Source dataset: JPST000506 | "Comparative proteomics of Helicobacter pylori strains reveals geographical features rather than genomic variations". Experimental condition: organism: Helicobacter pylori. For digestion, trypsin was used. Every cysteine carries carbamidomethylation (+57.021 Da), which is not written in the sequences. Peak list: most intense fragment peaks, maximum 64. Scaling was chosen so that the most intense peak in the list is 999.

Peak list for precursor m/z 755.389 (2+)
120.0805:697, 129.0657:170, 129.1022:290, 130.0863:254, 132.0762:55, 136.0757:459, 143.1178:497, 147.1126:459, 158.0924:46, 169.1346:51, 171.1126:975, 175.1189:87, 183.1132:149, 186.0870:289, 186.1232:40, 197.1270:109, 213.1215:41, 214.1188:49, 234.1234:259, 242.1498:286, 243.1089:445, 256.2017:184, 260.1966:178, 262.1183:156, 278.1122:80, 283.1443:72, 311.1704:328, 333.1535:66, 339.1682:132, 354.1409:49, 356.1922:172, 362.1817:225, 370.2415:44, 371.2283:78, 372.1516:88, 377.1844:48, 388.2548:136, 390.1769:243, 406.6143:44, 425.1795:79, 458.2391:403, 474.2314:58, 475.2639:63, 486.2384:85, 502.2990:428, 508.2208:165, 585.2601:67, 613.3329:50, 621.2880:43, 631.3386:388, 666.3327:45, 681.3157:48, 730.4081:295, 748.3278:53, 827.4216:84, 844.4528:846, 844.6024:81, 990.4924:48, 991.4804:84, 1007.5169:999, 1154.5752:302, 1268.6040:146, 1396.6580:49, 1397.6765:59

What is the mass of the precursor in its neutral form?
With 1.00728 as the proton mass, (m/z − 1.00728) × 2 = 1508.763 Da.

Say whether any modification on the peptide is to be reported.
Modifications to report: none.

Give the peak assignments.
y1 +K (147.1126); y2 +I (260.1966); y3 +Q (388.2548); y4 +N (502.2990); y5 +E (631.3386); y6 +V (730.4081); y7 +N (844.4528); y8 +Y (1007.5169); y9 +F (1154.5752); b2 +IG (171.1126); b3 +A (242.1498); b4 +N (356.1922); b6 +FY (666.3327); y1-H2O (129.1022); y1-NH3 (130.0863); y3-H2O (370.2415); y3-NH3 (371.2283); y5-H2O (613.3329); y7-NH3 (827.4216); y8-NH3 (990.4924); b4-NH3 (339.1682); b5-NH3 (486.2384); a2 (143.1178); internal GA (129.0657); internal AN-CO (158.0924); internal AN (186.0870); internal NV-CO (186.1232); internal NV (214.1188); internal NF-CO (234.1234); internal NQ (243.1089); internal NF (262.1183); internal YN (278.1122); internal ANF (333.1535); internal ENQ-H2O (354.1409); internal ENQ (372.1516); internal YNV (377.1844); internal GANF (390.1769); internal NFY (425.1795); Imm-F (120.0805); Imm-Y (136.0757)

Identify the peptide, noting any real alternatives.
IGANFYNVENQIK 99%